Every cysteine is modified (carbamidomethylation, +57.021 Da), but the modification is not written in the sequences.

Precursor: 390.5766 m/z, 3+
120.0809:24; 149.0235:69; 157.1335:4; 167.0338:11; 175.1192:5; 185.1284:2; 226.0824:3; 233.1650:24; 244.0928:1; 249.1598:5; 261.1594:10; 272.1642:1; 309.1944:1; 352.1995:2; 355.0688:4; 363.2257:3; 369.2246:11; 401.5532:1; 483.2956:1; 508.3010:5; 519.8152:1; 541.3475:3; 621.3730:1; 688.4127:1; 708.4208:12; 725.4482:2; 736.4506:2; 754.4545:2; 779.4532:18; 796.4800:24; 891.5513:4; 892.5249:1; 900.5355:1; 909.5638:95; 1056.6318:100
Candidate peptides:
1) IFLASIRPPR, probability 99%
Theoretical neutral mass: 1168.7081 Da
Precursor error: -0.1 ppm
Bonds covered: 6 of 9
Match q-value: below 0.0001
Explained peaks: 175.1192 -> y1, 369.2246 -> y3, 725.4482 -> y6, 363.2257 -> y6++, 796.4800 -> y7, 909.5638 -> y8, 1056.6318 -> y9, 261.1594 -> b2, 352.1995 -> y3-NH3, 508.3010 -> y4-NH3, 708.4208 -> y6-NH3, 779.4532 -> y7-NH3, 891.5513 -> y8-H2O, 519.8152 -> y9-H2O++, 233.1650 -> a2, 157.1335 -> internal LA-CO, 185.1284 -> internal LA, 120.0809 -> F immonium

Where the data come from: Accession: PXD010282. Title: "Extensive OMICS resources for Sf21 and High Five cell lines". Organisms in this study: Spodoptera frugiperda and Trichoplusia ni. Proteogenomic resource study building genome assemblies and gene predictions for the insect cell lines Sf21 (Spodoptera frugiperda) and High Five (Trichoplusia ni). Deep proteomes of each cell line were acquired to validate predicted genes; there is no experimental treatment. Sample details: strain: High Five; material: cells; extract: tryptic peptides, high pH reversed-phase prefractionated; method: MaxQuant Andromeda peak list, HCD FTMS. Cleavage enzyme: trypsin. Charge deconvolution was applied to those fragments whose charge was readable.